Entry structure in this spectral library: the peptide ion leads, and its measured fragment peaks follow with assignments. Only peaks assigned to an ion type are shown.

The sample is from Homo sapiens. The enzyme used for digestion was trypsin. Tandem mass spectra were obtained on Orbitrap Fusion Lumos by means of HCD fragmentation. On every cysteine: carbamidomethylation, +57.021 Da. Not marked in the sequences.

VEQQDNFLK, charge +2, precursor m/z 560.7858
120.08	44	imm. F
129.10	30	y1-H2O
130.09	24	y1-NH3
147.11	44	y1
201.12	100	a2
229.12	31	b2
260.20	19	y2
407.27	13	y3
521.31	22	y4
636.34	34	y5
747.37	19	y6-NH3
764.39	29	y6
1021.50	30	y8
Reliability: 99%

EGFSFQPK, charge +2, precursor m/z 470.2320
101.07	10	imm. Q
102.06	7	a1
120.08	100	imm. F
129.10	13	y1-H2O
130.09	7	y1-NH3
147.11	15	y1
169.06	12	b2-H2O
187.07	5	b2
207.11	16	internal FS-CO
217.10	4	internal FS-H2O
226.15	11	y2-H2O
235.11	9	internal FS
244.17	58	y2
276.13	6	internal FQ
354.21	8	y3-H2O
355.20	18	y3-NH3
403.16	3	b4-H2O
519.29	8	y4
606.32	28	y5
Reliability: 99%

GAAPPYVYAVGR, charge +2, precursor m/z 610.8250
129.06	15	b2
136.07	10	imm. Y
141.10	7	internal AP-CO
143.08	3	internal AA
143.12	7	internal AV-CO
158.09	3	y1-NH3
167.12	3	internal PP-CO
169.10	6	internal AP
171.11	5	internal AV
175.12	10	y1
182.09	3	b3-H2O
195.11	4	internal PP
200.10	8	b3
232.14	4	y2
233.13	14	internal PY-CO
261.12	16	internal PY
331.21	3	y3
358.18	4	internal PPY
360.19	9	internal PYV
402.25	9	y4
457.24	5	internal PPYV
462.75	26	y8++
511.28	78	y9++
565.31	35	y5
594.29	3	internal PYVYA
664.38	38	y6
691.35	3	internal PPYVYA
827.44	32	y7
924.49	100	y8
1021.55	32	y9
Reliability: 99%

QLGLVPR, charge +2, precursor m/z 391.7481
86.10	61	imm. L/I
101.07	7	a1
112.09	6	imm. R-NH3
175.12	39	y1
214.15	22	a2
224.14	9	b2-H2O
225.12	16	b2-NH3
255.14	59	y2-NH3
272.17	69	y2
367.24	9	internal GLVP
371.24	41	y3
382.74	8	precursor-H2O++
394.25	6	b4-H2O
484.32	11	y4
541.35	100	y5
Reliability: 99%

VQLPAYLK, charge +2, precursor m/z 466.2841
129.10	36	y1-H2O
130.09	28	y1-NH3
136.08	21	imm. Y
147.11	44	y1
200.14	8	a2
211.11	43	b2-NH3
228.13	100	b2
242.18	7	y2-H2O
260.20	27	y2
282.18	13	internal LPA
296.18	15	y5++
332.16	84	internal PAY
423.26	36	y3
445.25	34	internal LPAY
494.29	9	y4
591.35	82	y5
704.43	40	y6
815.47	18	y7-NH3
Reliability: 99%

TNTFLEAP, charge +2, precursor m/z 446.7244
102.05	5	imm. E
116.07	100	y1
120.08	13	imm. F
187.11	16	y2
198.09	5	b2-H2O
216.10	13	b2
299.13	13	b3-H2O
317.15	9	b3
363.17	3	internal NTF
Reliability: 85%